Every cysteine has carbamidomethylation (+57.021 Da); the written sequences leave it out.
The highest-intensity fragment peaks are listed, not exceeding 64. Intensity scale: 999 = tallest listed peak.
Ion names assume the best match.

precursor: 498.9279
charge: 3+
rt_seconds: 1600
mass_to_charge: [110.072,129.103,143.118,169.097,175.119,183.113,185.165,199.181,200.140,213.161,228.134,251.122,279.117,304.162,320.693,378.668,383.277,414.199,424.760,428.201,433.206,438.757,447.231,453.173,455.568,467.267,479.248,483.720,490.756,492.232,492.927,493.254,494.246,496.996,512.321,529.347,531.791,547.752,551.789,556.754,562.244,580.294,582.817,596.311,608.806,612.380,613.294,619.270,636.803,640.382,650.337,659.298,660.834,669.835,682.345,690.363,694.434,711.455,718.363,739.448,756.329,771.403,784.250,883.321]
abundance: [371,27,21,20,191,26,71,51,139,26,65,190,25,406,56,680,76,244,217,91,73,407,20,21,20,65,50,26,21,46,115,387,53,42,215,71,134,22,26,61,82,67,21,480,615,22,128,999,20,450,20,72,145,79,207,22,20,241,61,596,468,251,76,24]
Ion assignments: 110.072 is imm H | 175.119 is y1 | 200.140 is int QV-CO | 228.134 is int QV | 304.162 is y2 | 320.693 is b5++ | 378.668 is y6++ | 383.277 is b3 | 428.201 is y7++ | 433.206 is y3 | 438.757 is b7++ | 453.173 is int HGEE | 467.267 is b8++ | 483.720 is y8-NH3++ | 492.232 is y8++ | 492.927 is parent-H2O+++ | 493.254 is parent-NH3+++ | 512.321 is b4 | 531.791 is b9++ | 547.752 is y9-H2O++ | 556.754 is y9++ | 562.244 is y4 | 596.311 is b10++ | 612.380 is a5 | 613.294 is y10++ | 619.270 is y5 | 640.382 is b5 | 660.834 is b11++ | 669.835 is y11++ | 711.455 is a6 | 739.448 is b6 | 756.329 is y6
Plausible peptides:
1. RLLEQVHGEEER [very strong]
Formula: C62H103N21O22 | Backbone bonds with an ion: 11 of 11 | Source protein: B box and SPRY domain-containing protein (BSPRY, Q5W0U4) | Position in protein: 127-138 | Taxon: Homo sapiens | Observed mass: 1493.762 Da | Stretches of unproven order: none

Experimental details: The sample was taken from Homo sapiens. Dissociation method: HCD.